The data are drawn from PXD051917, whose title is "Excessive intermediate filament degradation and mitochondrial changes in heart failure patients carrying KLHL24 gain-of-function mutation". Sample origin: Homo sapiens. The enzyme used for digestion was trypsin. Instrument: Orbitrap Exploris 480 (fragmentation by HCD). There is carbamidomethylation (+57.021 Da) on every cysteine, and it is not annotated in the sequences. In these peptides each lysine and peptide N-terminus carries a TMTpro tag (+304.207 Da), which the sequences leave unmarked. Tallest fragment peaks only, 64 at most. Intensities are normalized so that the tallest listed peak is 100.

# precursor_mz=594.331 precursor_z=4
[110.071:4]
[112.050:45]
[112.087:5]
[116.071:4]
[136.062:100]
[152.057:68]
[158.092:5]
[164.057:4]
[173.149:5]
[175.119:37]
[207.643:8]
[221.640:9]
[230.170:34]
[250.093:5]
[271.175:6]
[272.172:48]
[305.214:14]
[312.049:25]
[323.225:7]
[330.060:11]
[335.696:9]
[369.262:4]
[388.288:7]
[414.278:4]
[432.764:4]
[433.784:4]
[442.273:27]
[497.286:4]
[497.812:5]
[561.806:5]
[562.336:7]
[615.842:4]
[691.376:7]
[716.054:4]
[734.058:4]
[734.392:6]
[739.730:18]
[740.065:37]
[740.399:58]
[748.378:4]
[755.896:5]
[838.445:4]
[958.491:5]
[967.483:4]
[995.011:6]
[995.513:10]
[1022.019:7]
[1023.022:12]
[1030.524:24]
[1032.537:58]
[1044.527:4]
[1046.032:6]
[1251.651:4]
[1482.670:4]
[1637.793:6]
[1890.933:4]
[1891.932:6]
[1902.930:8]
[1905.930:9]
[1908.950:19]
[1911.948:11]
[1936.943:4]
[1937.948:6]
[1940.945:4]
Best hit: KEQEEEEQKER, 0.90
Calculated mass: 2373.2958 Da | Bonds covered: 8 of 10 | Species: Homo sapiens
Peak labels:
[110.071:4] unknown
[112.050:45] unknown
[112.087:5] immonium R-NH3
[116.071:4] unknown
[136.062:100] unknown
[152.057:68] unknown
[158.092:5] y1-NH3
[164.057:4] unknown
[173.149:5] unknown
[175.119:37] y1
[207.643:8] unknown
[221.640:9] unknown
[230.170:34] unknown
[250.093:5] unknown
[271.175:6] unknown
[272.172:48] unknown
[305.214:14] tag ion
[312.049:25] unknown
[323.225:7] unknown
[330.060:11] unknown
[335.696:9] unknown
[369.262:4] b1^2
[388.288:7] unknown
[414.278:4] unknown
[432.764:4] y4^2
[433.784:4] b2^2
[442.273:27] unknown
[497.286:4] y5^2
[497.812:5] b3^2
[561.806:5] y6^2
[562.336:7] b4^2
[615.842:4] unknown
[691.376:7] b6^2
[716.054:4] unknown
[734.058:4] unknown
[734.392:6] unknown
[739.730:18] unknown
[740.065:37] unknown
[740.399:58] unknown
[748.378:4] unknown
[755.896:5] b7^2
[838.445:4] unknown
[958.491:5] unknown
[967.483:4] unknown
[995.011:6] unknown
[995.513:10] unknown
[1022.019:7] unknown
[1023.022:12] unknown
[1030.524:24] unknown
[1032.537:58] unknown
[1044.527:4] unknown
[1046.032:6] unknown
[1251.651:4] y7
[1482.670:4] unknown
[1637.793:6] y10
[1890.933:4] unknown
[1891.932:6] unknown
[1902.930:8] unknown
[1905.930:9] unknown
[1908.950:19] unknown
[1911.948:11] unknown
[1936.943:4] unknown
[1937.948:6] unknown
[1940.945:4] unknown